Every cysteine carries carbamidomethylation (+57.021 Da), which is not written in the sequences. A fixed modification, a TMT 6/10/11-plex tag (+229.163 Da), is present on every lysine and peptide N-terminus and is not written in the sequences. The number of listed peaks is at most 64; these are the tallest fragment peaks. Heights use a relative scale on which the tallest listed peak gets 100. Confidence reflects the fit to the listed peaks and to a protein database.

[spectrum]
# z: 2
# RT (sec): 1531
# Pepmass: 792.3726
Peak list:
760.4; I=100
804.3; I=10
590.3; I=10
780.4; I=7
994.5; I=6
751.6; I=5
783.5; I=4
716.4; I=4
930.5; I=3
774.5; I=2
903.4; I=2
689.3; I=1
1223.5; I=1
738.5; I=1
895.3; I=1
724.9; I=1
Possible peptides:
#1 MNDVDVSGTM[+15.9949]NR 90%
Modifications: oxidation on M10
Formula: C59[13C]4H107N18[15N]O24S2
Theoretical neutral mass: 1582.7282 Da
Error: +1.5 ppm
Share of listed intensity explained: 25%
Backbone bonds with an ion: 4 of 11
Protein: Heat shock 70 kDa protein 4 (HSPA4, P34932)
Protein's organism: Homo sapiens
Cleavage: one end was not made by the enzyme
Marked peaks: 804.3 = b5; 590.3 = b3; 780.4 = y7; 994.5 = y9; 783.5 = p-H2O++; 903.4 = b6; 689.3 = b4

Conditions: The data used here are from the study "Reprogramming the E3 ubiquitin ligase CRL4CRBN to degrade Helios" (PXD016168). Sample: Homo sapiens. Conditions of this sample: run type: fraction series; strain: Jurkat; material: cells; health: T-cell acute lymphoblastic leukemia cell line; time: 4 hours; tmt channels: vehicle (DMSO) x3, ALV1 1 µM, ALV2 1 µM; fraction: 5. The digestion used trypsin. Instrument used: Orbitrap Fusion Lumos. Fragmentation used: CID. MS2 resolution: low (0.5 m/z tolerance).